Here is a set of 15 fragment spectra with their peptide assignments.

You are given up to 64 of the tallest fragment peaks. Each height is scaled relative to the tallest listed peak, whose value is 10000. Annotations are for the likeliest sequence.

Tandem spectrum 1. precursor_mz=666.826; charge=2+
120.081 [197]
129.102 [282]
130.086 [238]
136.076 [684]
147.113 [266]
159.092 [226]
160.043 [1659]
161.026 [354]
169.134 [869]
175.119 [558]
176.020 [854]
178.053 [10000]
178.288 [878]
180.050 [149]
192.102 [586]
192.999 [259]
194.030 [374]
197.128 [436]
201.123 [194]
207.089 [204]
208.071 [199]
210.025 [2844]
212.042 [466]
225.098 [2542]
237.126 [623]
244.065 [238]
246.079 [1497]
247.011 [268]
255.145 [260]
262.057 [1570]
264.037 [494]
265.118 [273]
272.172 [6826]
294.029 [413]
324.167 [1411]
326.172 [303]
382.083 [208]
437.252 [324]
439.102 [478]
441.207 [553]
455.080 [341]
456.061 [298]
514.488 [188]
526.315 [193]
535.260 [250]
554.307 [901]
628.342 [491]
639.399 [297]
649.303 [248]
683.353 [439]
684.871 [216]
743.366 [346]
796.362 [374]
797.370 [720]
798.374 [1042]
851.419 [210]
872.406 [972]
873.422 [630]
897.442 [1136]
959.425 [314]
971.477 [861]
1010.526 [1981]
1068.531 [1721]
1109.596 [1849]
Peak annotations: 175.119 -> y1, 272.172 -> y2, 628.342 -> y5, 743.366 -> y6, 872.406 -> y7, 971.477 -> y8, 1068.531 -> y9, 265.118 -> b2, 255.145 -> y2-NH3, 237.126 -> a2, 326.172 -> internal-PVE, 136.076 -> immonium Y
Candidate: YTPVEDLQDPR
Confidence: 99%
Monoisotopic mass: 1331.6357 Da | Matched intensity: 24% | Cleavages seen: 7 of 10

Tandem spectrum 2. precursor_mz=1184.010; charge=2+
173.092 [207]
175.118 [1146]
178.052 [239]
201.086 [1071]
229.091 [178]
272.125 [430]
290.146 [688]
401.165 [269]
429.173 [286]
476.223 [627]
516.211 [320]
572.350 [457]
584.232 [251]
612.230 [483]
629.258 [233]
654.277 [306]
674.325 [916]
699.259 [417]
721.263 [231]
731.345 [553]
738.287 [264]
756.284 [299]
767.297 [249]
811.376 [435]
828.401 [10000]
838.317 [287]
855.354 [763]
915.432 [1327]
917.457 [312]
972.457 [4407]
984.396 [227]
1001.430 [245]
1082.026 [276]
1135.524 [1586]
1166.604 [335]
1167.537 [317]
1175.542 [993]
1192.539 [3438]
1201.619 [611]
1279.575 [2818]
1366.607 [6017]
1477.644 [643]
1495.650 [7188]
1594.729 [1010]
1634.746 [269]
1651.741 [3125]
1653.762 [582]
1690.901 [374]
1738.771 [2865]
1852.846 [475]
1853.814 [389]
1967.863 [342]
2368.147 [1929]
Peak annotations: 175.118 -> y1, 290.146 -> y2, 476.223 -> y3, 674.325 -> y5, 731.345 -> y6, 828.401 -> y7, 915.432 -> y8, 972.457 -> y9, 1135.524 -> y10, 1192.539 -> y11, 1279.575 -> y12, 1366.607 -> y13, 1495.650 -> y14, 1594.729 -> y15, 1651.741 -> y16, 1738.771 -> y17, 1852.846 -> y18, 201.086 -> b2, 272.125 -> b3, 401.165 -> b4, 629.258 -> b6, 1001.430 -> b10, 811.376 -> y7-NH3, 1477.644 -> y14-H2O, 612.230 -> b6-NH3, 699.259 -> b7-NH3, 756.284 -> b8-NH3, 855.354 -> b9-NH3, 984.396 -> b10-NH3, 173.092 -> a2, 429.173 -> internal-AENN
Candidate: AEAENNSGVESSGYGSPGPTWDR
Confidence: 99%
Monoisotopic mass: 2366.0047 Da | Matched intensity: 85% | Cleavages seen: 20 of 22

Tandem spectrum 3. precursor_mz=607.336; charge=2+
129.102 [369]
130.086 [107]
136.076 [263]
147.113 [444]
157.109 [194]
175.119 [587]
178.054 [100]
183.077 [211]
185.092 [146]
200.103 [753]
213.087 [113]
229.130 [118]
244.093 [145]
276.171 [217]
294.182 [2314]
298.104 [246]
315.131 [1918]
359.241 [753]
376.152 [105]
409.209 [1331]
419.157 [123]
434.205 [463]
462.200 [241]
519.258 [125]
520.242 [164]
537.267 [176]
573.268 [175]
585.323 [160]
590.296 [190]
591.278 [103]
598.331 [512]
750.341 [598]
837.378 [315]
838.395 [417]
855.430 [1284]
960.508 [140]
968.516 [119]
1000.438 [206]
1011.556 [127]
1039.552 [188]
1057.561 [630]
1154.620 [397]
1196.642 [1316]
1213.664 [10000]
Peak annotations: 175.119 -> y1, 359.241 -> y3, 960.508 -> y10, 1057.561 -> y11, 855.430 -> b9, 968.516 -> b10, 1039.552 -> b11, 157.109 -> y1-H2O, 229.130 -> y2-NH3, 838.395 -> b9-NH3, 1011.556 -> a11, 598.331 -> precursor-H2O(2+), 1213.664 -> precursor
Candidate: RPGAISTGDIAR
Confidence: 90%
Monoisotopic mass: 1212.6575 Da | Matched intensity: 53% | Cleavages seen: 5 of 11

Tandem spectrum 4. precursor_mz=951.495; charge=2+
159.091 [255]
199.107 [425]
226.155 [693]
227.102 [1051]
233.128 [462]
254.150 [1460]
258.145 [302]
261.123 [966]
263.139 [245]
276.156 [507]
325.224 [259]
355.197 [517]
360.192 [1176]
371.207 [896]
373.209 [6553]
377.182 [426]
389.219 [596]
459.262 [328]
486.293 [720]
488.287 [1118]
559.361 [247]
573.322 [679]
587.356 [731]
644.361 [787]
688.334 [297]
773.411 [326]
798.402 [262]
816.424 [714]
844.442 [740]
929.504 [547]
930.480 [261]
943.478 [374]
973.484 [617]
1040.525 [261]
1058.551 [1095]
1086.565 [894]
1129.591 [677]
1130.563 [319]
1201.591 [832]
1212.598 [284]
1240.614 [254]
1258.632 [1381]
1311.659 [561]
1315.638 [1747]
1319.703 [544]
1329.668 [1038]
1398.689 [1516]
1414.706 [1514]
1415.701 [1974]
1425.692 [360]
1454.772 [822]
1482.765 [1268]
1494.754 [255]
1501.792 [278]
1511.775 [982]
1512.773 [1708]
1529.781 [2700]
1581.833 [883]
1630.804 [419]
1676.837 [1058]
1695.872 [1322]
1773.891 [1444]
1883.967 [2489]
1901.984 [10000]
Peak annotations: 276.156 -> y2, 373.209 -> y3, 486.293 -> y4, 573.322 -> y5, 644.361 -> y6, 773.411 -> y7, 844.442 -> y8, 973.484 -> y9, 1086.565 -> y10, 1201.591 -> y11, 1315.638 -> y12, 1414.706 -> y13, 1676.837 -> y15, 1773.891 -> y16, 226.155 -> b2, 389.219 -> b3, 488.287 -> b4, 587.356 -> b5, 816.424 -> b7, 929.504 -> b8, 1058.551 -> b9, 1129.591 -> b10, 1258.632 -> b11, 1329.668 -> b12, 1529.781 -> b14, 258.145 -> y2-H2O, 355.197 -> y3-H2O, 371.207 -> b3-H2O, 1240.614 -> b11-H2O, 1311.659 -> b12-H2O, 1398.689 -> b13-H2O, 1511.775 -> b14-H2O, 559.361 -> a5, 1501.792 -> a14, 1901.984 -> precursor, 199.107 -> internal-PE-CO, 227.102 -> internal-PE, 233.128 -> internal-PY-CO, 261.123 -> internal-PY, 263.139 -> internal-YV, 360.192 -> internal-PYV, 459.262 -> internal-PYVV, 688.334 -> internal-PYVVND, 1415.701 -> y13 isotope, 1512.773 -> b14-H2O isotope
Candidate: KPYVVNDLEAEASLPEK
Confidence: 99%
Monoisotopic mass: 1900.9782 Da | Matched intensity: 81% | Cleavages seen: 15 of 16

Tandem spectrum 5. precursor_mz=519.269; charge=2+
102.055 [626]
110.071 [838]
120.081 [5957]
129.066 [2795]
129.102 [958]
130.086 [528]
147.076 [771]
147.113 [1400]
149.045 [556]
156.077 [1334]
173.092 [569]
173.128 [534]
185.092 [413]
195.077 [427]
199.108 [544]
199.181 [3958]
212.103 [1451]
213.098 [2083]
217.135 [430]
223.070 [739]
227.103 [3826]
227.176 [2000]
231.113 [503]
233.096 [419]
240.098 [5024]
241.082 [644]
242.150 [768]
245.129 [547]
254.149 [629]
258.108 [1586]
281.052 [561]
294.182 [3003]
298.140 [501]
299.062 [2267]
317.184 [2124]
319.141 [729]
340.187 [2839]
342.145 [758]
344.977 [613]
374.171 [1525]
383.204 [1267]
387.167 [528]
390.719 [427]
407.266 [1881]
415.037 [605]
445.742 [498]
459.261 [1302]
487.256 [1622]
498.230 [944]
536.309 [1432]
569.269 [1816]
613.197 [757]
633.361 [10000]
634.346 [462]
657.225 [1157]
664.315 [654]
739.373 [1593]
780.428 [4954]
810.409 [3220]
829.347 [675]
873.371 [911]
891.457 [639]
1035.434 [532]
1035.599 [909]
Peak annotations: 147.113 -> y1, 294.182 -> y2, 407.266 -> y3, 536.309 -> y4, 633.361 -> y5, 317.184 -> y5(2+), 780.428 -> y6, 390.719 -> y6(2+), 258.108 -> b2, 129.102 -> y1-H2O, 130.086 -> y1-NH3, 891.457 -> y7-NH3, 445.742 -> y7-H2O(2+), 240.098 -> b2-H2O, 241.082 -> b2-NH3, 387.167 -> b3-H2O, 102.055 -> a1, 199.108 -> internal-PE-CO, 217.135 -> internal-FP-CO, 227.103 -> internal-PE, 245.129 -> internal-FP, 340.187 -> internal-PEI, 374.171 -> internal-FPE, 487.256 -> internal-FPEI, 120.081 -> immonium F
Candidate: EQFPEIFK
Confidence: 99%
Monoisotopic mass: 1036.5229 Da | Matched intensity: 55% | Cleavages seen: 6 of 7

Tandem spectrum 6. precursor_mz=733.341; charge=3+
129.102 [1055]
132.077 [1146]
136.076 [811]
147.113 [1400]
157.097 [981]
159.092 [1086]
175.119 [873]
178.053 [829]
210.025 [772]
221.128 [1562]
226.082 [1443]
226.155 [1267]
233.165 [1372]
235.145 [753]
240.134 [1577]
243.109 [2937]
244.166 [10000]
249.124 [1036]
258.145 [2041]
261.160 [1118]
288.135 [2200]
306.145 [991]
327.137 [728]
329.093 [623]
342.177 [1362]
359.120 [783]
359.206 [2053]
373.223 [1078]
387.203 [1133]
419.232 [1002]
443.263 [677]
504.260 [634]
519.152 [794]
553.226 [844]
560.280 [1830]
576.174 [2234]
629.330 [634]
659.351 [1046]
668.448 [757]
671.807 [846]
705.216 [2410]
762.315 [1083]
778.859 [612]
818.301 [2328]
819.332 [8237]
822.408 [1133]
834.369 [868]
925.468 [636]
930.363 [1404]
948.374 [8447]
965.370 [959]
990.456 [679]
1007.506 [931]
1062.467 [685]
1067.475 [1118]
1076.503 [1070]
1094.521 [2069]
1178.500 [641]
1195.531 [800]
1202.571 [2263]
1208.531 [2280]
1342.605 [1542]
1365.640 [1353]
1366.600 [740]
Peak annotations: 147.113 -> y1, 443.263 -> y5, 1067.475 -> y10, 1195.531 -> y11, 1342.605 -> y12, 671.807 -> y12(2+), 778.859 -> y14(2+), 243.109 -> b2, 342.177 -> b3, 129.102 -> y1-H2O, 1178.500 -> y11-NH3, 834.369 -> y15-NH3(2+), 226.082 -> b2-NH3
Candidate: NQVTAQDVFQDNHEEGPAAK
Confidence: 90%
Monoisotopic mass: 2197.0036 Da | Matched intensity: 15% | Cleavages seen: 8 of 19

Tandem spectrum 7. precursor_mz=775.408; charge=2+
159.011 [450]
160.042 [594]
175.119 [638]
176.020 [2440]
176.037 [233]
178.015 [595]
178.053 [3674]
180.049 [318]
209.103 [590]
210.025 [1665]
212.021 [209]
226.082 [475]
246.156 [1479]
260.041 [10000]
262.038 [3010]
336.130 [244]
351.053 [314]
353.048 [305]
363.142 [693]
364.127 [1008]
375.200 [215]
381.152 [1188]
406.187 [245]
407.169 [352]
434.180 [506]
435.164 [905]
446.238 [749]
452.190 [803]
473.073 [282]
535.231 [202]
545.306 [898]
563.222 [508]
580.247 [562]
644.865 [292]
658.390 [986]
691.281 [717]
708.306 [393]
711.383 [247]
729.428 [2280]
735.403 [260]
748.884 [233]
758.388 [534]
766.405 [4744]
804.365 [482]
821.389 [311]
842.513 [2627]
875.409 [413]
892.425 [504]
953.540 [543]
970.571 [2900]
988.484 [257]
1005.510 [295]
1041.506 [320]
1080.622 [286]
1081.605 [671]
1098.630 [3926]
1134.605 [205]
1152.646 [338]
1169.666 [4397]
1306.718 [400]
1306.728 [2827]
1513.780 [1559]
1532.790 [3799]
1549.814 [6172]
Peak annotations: 175.119 -> y1, 246.156 -> y2, 375.200 -> y3, 446.238 -> y4, 545.306 -> y5, 658.390 -> y6, 729.428 -> y7, 842.513 -> y8, 970.571 -> y9, 1098.630 -> y10, 1169.666 -> y11, 1306.718 -> y12, 711.383 -> y13(2+), 381.152 -> b3, 452.190 -> b4, 580.247 -> b5, 708.306 -> b6, 821.389 -> b7, 892.425 -> b8, 1005.510 -> b9, 953.540 -> y9-NH3, 1080.622 -> y10-H2O, 1081.605 -> y10-NH3, 1152.646 -> y11-NH3, 644.865 -> y12-H2O(2+), 226.082 -> b2-H2O, 363.142 -> b3-H2O, 364.127 -> b3-NH3, 434.180 -> b4-H2O, 435.164 -> b4-NH3, 563.222 -> b5-NH3, 691.281 -> b6-NH3, 804.365 -> b7-NH3, 875.409 -> b8-NH3, 988.484 -> b9-NH3, 766.405 -> precursor-H2O(2+), 1549.814 -> precursor, 209.103 -> internal-HA
Candidate: QDHAQQLAIVAEAR
Confidence: 99%
Monoisotopic mass: 1548.8009 Da | Matched intensity: 57% | Cleavages seen: 13 of 13

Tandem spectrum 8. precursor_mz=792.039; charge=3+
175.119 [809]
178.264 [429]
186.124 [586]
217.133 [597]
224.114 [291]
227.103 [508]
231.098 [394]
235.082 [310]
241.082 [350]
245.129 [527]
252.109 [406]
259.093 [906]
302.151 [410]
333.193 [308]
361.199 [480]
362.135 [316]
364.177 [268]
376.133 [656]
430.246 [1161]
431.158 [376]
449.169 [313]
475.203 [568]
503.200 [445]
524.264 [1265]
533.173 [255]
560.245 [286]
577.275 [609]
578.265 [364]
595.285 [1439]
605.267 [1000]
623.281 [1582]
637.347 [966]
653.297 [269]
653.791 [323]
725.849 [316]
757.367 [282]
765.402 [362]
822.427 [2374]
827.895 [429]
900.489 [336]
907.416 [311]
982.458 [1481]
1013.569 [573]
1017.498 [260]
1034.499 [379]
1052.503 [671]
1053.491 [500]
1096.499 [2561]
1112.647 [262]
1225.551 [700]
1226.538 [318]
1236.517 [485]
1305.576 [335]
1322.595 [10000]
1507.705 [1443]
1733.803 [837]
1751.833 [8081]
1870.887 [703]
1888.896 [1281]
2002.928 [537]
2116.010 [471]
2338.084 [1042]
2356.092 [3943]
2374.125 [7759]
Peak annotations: 175.119 -> y1, 361.199 -> y2, 524.264 -> y3, 637.347 -> y4, 765.402 -> y5, 822.427 -> y6, 982.458 -> y7, 1096.499 -> y8, 1225.551 -> y9, 1322.595 -> y10, 725.849 -> y11(2+), 1507.705 -> y12, 827.895 -> y13(2+), 1751.833 -> y14, 1888.896 -> y15, 2002.928 -> y16, 2116.010 -> y17, 259.093 -> b2, 623.281 -> b5, 1305.576 -> y10-NH3, 1870.887 -> y15-H2O, 241.082 -> b2-H2O, 605.267 -> b5-H2O, 1034.499 -> b9-H2O, 231.098 -> a2, 595.285 -> a5, 186.124 -> internal-GK, 217.133 -> internal-PF-CO, 224.114 -> internal-NH-CO, 227.103 -> internal-PE, 245.129 -> internal-PF, 252.109 -> internal-NH, 302.151 -> internal-PFG, 333.193 -> internal-FGK, 430.246 -> internal-PFGK
Candidate: EELNHPFGKPENC[+57.0215]GQIYWR
Confidence: 99%
Monoisotopic mass: 2373.0960 Da | Matched intensity: 66% | Cleavages seen: 17 of 18

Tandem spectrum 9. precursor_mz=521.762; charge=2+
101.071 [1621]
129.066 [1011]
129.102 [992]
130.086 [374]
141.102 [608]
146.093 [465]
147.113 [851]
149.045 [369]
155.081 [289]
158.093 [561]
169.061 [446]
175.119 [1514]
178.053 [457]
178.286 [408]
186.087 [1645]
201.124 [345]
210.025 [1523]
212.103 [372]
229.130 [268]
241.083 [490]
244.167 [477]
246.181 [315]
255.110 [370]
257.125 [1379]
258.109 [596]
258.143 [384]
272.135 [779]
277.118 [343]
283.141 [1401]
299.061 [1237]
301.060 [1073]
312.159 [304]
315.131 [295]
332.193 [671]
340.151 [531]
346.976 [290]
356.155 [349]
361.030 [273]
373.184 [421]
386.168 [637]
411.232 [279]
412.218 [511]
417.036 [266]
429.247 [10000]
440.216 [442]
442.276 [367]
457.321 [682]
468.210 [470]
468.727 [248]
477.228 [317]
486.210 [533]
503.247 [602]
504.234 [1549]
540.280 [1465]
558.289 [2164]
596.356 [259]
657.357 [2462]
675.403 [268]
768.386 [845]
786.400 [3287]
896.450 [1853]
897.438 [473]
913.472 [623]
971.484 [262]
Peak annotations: 147.113 -> y1, 332.193 -> y3, 429.247 -> y4, 558.289 -> y5, 657.357 -> y6, 786.400 -> y7, 971.484 -> y9, 129.066 -> b2, 257.125 -> b3, 386.168 -> b4, 129.102 -> y1-H2O, 130.086 -> y1-NH3, 258.143 -> y2-NH3, 412.218 -> y4-NH3, 540.280 -> y5-H2O, 768.386 -> y7-H2O, 896.450 -> y8-H2O, 897.438 -> y8-NH3, 468.210 -> b5-NH3, 101.071 -> a2, 229.130 -> a3, 155.081 -> internal-PG, 158.093 -> internal-GQ-CO, 186.087 -> internal-GQ, 258.109 -> internal-QE, 283.141 -> internal-PGQ, 315.131 -> internal-GQE
Candidate: AGQEVEPGQK
Confidence: 99%
Monoisotopic mass: 1041.5091 Da | Matched intensity: 65% | Cleavages seen: 8 of 9

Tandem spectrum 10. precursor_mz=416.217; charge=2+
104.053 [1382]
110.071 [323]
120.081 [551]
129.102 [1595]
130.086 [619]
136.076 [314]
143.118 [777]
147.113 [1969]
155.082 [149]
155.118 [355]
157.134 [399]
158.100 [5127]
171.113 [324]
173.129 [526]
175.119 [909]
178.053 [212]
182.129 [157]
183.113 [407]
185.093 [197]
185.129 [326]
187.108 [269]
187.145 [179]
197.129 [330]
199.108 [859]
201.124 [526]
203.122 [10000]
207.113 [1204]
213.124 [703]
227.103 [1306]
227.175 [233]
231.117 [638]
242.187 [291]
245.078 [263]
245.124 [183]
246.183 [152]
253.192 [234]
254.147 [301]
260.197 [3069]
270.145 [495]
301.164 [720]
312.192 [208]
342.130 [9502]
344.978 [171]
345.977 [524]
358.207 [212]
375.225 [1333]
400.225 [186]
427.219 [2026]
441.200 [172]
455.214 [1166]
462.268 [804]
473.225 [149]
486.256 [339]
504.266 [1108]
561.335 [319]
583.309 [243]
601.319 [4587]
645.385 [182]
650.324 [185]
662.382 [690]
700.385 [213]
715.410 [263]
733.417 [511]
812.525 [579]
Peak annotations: 147.113 -> y1, 260.197 -> y2, 375.225 -> y3, 504.266 -> y4, 601.319 -> y5, 301.164 -> y5(2+), 700.385 -> y6, 231.117 -> b2, 129.102 -> y1-H2O, 130.086 -> y1-NH3, 242.187 -> y2-H2O, 486.256 -> y4-H2O, 583.309 -> y5-H2O, 203.122 -> a2, 197.129 -> internal-VP, 199.108 -> internal-PE-CO, 227.103 -> internal-PE, 245.078 -> internal-ED, 342.130 -> internal-PED, 441.200 -> internal-VPED, 455.214 -> internal-PEDI, 104.053 -> immonium M
Candidate: MVPEDIK
Confidence: 99%
Monoisotopic mass: 830.4208 Da | Matched intensity: 65% | Cleavages seen: 6 of 6

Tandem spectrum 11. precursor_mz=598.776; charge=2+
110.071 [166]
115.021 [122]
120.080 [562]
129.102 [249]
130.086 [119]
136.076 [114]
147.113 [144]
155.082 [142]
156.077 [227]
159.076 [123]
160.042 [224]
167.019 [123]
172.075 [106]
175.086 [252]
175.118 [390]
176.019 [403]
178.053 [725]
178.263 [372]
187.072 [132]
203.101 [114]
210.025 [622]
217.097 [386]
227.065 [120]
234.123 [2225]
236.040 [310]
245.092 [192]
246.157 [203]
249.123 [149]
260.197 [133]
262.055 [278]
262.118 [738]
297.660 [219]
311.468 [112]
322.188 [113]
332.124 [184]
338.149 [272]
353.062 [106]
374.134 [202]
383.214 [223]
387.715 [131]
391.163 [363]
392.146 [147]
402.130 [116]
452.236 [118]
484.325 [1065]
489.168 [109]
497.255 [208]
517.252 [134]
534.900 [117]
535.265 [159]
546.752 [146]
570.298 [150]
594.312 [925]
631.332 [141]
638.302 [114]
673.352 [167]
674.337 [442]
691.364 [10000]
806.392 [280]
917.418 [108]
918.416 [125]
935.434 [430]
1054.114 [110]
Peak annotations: 175.118 -> y1, 246.157 -> y2, 383.214 -> y3, 497.255 -> y4, 594.312 -> y5, 297.660 -> y5(2+), 691.364 -> y6, 806.392 -> y7, 935.434 -> y8, 262.118 -> b2, 391.163 -> b3, 674.337 -> y6-NH3, 917.418 -> y8-H2O, 918.416 -> y8-NH3, 245.092 -> b2-NH3, 374.134 -> b3-NH3, 489.168 -> b4-NH3, 234.123 -> a2, 392.146 -> internal-FED, 517.252 -> internal-PPNHA, 110.071 -> immonium H, 120.080 -> immonium F
Candidate: NFEDPPNHAR
Confidence: 99%
Monoisotopic mass: 1195.5370 Da | Matched intensity: 67% | Cleavages seen: 8 of 9

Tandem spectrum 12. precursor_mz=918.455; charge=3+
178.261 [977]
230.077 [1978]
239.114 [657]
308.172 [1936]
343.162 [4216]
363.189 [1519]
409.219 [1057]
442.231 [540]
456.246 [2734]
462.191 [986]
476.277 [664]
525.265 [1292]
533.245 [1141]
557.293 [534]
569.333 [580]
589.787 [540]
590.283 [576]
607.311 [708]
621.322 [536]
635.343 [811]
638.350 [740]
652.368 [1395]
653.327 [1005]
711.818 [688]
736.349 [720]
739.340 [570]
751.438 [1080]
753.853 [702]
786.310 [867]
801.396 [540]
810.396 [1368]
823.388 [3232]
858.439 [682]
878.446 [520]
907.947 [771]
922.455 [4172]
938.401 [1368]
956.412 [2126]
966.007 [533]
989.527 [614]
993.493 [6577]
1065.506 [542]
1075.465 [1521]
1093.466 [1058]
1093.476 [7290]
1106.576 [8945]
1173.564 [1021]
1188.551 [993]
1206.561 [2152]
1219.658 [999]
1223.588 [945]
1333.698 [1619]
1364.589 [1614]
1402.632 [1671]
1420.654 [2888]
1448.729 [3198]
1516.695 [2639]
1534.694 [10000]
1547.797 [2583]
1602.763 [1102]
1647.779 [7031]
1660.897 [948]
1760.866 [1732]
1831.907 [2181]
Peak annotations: 363.189 -> y3, 476.277 -> y4, 607.311 -> y5, 736.349 -> y6, 823.388 -> y7, 922.455 -> y8, 993.493 -> y9, 1106.576 -> y10, 1219.658 -> y11, 1333.698 -> y12, 1448.729 -> y13, 1547.797 -> y14, 1660.897 -> y15, 1223.588 -> y22(2+), 308.172 -> b3, 409.219 -> b4, 956.412 -> b9, 1093.476 -> b10, 1206.561 -> b11, 653.327 -> b12(2+), 1420.654 -> b13, 1534.694 -> b14, 1647.779 -> b15, 1760.866 -> b16, 1831.907 -> b17, 590.283 -> y5-NH3, 938.401 -> b9-H2O, 1075.465 -> b10-H2O, 1188.551 -> b11-H2O, 1402.632 -> b13-H2O, 1516.695 -> b14-H2O, 907.947 -> b17-NH3(2+), 1065.506 -> b20-NH3(2+), 230.077 -> internal-DN, 239.114 -> internal-HT, 343.162 -> internal-DNI, 442.231 -> internal-IVDN, 456.246 -> internal-DNIL
Candidate: IGHTGMETEHIVDNILAVSEMLSEK
Confidence: 99%
Monoisotopic mass: 2752.3412 Da | Matched intensity: 81% | Cleavages seen: 16 of 24

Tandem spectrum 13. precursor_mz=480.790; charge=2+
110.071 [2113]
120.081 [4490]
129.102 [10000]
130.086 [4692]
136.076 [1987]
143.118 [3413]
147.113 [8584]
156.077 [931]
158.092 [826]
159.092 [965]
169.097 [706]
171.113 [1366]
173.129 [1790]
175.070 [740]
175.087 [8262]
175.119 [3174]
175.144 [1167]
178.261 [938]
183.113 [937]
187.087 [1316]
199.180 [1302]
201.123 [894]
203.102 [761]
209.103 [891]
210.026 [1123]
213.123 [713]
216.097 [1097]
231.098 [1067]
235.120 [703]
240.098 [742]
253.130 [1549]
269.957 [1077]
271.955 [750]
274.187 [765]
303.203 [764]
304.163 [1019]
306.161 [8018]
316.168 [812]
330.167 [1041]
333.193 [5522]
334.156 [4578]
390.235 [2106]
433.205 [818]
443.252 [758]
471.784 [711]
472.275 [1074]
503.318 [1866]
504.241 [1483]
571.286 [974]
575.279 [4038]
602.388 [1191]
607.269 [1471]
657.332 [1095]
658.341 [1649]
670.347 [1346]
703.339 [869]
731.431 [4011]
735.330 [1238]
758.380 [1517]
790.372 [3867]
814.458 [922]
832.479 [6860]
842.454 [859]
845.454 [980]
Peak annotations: 147.113 -> y1, 303.203 -> y3, 390.235 -> y4, 503.318 -> y5, 602.388 -> y6, 731.431 -> y7, 832.479 -> y8, 129.102 -> y1-H2O, 130.086 -> y1-NH3, 213.123 -> b2-NH3, 471.784 -> precursor-H2O(2+), 472.275 -> precursor-NH3(2+), 330.167 -> internal-TEV, 443.252 -> internal-TEVI
Candidate: KTEVISGVK
Confidence: 99%
Monoisotopic mass: 959.5651 Da | Matched intensity: 33% | Cleavages seen: 7 of 8

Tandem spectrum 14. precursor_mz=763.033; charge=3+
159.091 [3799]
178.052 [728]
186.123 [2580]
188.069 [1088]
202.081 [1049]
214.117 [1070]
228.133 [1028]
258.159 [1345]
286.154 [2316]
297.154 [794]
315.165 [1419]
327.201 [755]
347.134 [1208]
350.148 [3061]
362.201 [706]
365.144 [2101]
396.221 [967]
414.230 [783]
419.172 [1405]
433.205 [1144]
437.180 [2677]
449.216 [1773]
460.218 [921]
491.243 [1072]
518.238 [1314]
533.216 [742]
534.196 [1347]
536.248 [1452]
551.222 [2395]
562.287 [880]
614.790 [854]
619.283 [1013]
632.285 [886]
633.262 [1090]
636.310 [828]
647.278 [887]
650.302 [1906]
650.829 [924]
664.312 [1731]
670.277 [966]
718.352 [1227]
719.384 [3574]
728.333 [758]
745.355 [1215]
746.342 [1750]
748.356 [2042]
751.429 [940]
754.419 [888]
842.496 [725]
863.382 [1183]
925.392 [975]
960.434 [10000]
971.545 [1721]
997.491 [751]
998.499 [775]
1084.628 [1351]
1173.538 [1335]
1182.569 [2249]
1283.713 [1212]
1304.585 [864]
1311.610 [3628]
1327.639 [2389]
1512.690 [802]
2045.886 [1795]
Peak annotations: 362.201 -> y4, 491.243 -> y5, 748.356 -> y7, 863.382 -> y8, 960.434 -> y9, 1173.538 -> y12, 1304.585 -> y13, 1512.690 -> y15, 2045.886 -> y19, 614.790 -> b11(2+), 1327.639 -> b12, 315.165 -> b5-H2O(2+), 214.117 -> internal-GGV, 670.277 -> internal-PDWAEA, 159.091 -> immonium W
Candidate: LKEEFQHAMGGVPDWAEAGSK
Confidence: 99%
Monoisotopic mass: 2286.0739 Da | Matched intensity: 31% | Cleavages seen: 10 of 20

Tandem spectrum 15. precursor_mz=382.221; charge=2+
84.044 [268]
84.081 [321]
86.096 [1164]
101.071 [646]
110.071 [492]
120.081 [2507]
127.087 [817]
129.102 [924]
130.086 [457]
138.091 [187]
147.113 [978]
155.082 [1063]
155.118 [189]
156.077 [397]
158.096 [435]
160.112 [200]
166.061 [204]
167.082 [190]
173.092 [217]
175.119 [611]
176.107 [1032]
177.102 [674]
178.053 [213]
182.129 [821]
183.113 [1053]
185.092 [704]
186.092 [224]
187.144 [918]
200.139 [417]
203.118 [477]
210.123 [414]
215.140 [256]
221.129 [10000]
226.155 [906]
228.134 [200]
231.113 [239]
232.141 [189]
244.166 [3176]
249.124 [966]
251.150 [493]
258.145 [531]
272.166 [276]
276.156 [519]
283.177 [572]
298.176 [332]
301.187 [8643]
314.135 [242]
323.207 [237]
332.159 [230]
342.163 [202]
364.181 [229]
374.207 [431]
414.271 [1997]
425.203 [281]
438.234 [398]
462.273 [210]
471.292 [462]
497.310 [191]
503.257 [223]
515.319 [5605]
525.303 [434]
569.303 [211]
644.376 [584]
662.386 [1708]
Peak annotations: 147.113 -> y1, 244.166 -> y2, 301.187 -> y3, 414.271 -> y4, 515.319 -> y5, 662.386 -> y6, 249.124 -> b2, 129.102 -> y1-H2O, 130.086 -> y1-NH3, 226.155 -> y2-H2O, 283.177 -> y3-H2O, 497.310 -> y5-H2O, 644.376 -> y6-H2O, 231.113 -> b2-H2O, 332.159 -> b3-H2O, 221.129 -> a2, 127.087 -> internal-GP-CO, 155.082 -> internal-GP, 187.144 -> internal-TI-CO, 215.140 -> internal-TI, 84.081 -> immonium K-NH3, 86.096 -> immonium L/I, 120.081 -> immonium F
Candidate: TFTIGPK
Confidence: 99%
Monoisotopic mass: 762.4276 Da | Matched intensity: 73% | Cleavages seen: 6 of 6

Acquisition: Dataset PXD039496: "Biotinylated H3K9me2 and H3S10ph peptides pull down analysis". Source organism: Mus musculus. Peptides were produced with trypsin as the protease. Acquisition was done on Orbitrap Fusion Lumos. The software merged each recognised isotope cluster into one peak at charge 1.